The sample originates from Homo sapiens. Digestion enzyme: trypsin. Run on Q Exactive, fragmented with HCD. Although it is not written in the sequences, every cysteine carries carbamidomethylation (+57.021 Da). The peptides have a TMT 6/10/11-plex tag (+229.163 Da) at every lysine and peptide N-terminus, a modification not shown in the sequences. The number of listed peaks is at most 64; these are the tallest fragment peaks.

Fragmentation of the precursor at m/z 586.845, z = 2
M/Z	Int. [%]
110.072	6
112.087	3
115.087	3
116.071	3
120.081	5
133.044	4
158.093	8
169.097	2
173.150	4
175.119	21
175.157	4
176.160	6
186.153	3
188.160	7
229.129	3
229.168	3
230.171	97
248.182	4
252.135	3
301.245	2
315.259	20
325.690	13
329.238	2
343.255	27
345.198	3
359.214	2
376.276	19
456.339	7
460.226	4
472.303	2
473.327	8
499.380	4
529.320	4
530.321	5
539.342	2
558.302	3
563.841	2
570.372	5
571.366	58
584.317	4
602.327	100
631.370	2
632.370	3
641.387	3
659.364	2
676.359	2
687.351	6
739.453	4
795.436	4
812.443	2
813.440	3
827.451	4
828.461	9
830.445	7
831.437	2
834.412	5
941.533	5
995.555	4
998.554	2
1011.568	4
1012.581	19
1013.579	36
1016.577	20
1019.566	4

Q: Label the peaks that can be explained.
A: 175.119 = y1 +R; 602.327 = y6; 830.445 = y8 +ID; 343.255 = b1 +I; 456.339 = b2 +I; 571.366 = b3 +D; 739.453 = b5 +PA; 158.093 = y1-17; 229.129 = y2-17; 584.317 = y6-18; 315.259 = a1; 169.097 = PA internal; 112.087 = immonium R-17; 230.171 = intact tag

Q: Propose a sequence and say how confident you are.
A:
* IIDPATSAR - 95%